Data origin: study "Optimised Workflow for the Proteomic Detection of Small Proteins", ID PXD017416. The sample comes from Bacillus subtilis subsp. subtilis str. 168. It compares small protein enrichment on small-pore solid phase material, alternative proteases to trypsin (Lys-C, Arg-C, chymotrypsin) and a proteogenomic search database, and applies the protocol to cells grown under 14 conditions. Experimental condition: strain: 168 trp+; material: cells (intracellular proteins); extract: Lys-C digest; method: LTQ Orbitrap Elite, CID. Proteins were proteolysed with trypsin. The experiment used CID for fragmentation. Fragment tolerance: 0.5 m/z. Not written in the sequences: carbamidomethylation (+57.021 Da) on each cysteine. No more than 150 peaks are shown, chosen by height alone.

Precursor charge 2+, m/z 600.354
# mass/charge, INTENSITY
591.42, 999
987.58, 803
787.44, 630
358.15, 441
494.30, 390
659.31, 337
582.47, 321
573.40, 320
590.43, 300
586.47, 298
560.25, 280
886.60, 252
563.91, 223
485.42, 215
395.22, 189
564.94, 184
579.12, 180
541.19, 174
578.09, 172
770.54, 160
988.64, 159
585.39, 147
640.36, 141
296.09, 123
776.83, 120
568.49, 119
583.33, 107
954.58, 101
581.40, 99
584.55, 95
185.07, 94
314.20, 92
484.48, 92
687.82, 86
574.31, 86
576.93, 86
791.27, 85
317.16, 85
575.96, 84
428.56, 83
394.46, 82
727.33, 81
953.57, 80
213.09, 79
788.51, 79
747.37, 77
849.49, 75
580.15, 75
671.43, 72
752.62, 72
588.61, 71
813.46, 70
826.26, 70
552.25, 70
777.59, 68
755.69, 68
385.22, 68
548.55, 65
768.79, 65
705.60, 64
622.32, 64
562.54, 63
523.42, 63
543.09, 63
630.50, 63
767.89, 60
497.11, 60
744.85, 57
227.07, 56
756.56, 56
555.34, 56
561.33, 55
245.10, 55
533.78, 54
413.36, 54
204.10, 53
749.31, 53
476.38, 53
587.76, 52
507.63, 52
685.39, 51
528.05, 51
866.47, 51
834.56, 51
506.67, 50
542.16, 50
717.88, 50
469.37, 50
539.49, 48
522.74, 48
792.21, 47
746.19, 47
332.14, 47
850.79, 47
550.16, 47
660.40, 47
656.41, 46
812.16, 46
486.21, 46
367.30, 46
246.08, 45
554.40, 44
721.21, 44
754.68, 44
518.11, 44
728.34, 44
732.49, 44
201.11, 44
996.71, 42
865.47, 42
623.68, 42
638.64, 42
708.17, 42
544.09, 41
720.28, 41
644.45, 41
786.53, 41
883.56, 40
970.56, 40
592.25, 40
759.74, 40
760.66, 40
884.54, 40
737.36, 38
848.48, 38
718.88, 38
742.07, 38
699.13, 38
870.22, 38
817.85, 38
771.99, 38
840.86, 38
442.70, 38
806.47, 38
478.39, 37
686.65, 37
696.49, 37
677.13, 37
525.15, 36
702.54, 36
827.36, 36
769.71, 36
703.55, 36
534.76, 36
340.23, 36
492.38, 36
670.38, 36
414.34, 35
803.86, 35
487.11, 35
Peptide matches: no reliable match
Observed mass: 1198.693 Da